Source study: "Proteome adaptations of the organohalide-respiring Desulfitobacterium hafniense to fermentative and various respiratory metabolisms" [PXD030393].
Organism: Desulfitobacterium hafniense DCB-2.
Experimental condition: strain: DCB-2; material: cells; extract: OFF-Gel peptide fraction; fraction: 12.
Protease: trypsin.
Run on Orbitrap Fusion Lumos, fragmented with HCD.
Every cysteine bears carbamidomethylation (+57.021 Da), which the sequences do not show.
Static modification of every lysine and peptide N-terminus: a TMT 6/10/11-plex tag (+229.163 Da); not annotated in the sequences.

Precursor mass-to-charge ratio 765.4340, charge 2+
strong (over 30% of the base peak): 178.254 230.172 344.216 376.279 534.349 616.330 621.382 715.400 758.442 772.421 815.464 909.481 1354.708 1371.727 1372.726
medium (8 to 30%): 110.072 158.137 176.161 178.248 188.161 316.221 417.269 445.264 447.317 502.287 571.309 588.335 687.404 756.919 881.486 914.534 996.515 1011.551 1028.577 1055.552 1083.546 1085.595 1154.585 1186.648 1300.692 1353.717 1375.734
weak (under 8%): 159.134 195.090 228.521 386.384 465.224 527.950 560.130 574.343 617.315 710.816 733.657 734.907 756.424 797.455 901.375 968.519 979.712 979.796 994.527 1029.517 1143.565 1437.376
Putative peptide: NTGNVGHSSAK [99%]
Elemental formula: C58[13C]8H110N18[15N]2O21
Calculated mass: 1528.8363 Da
Share of listed intensity explained: 67%
Bond coverage: 10 of 10
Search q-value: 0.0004
From protein: Methyl-accepting chemotaxis sensory transducer (Dhaf_0686, B8FVW4)
Residues: 188-198
Species: Desulfitobacterium hafniense
Observed mass: 1528.853 Da
Order not shown by the fragments: none
Matched peaks:
110.072	immonium H
195.090	internal GH
230.172	cleaved tag
316.221	a1
344.216	b1
376.279	y1
417.269	a2
445.264	b2
447.317	y2
502.287	b3
534.349	y3
588.335	a4
616.330	b4
621.382	y4
687.404	a5
715.400	b5
756.424	prec-H2O++
756.919	prec-NH3++
758.442	y5
772.421	b6
797.455	y6-H2O
815.464	y6
881.486	a7
909.481	b7
914.534	y7
968.519	a8
996.515	b8
1011.551	y8-NH3
1028.577	y8
1055.552	a9
1083.546	b9
1085.595	y9
1154.585	b10
1186.648	y10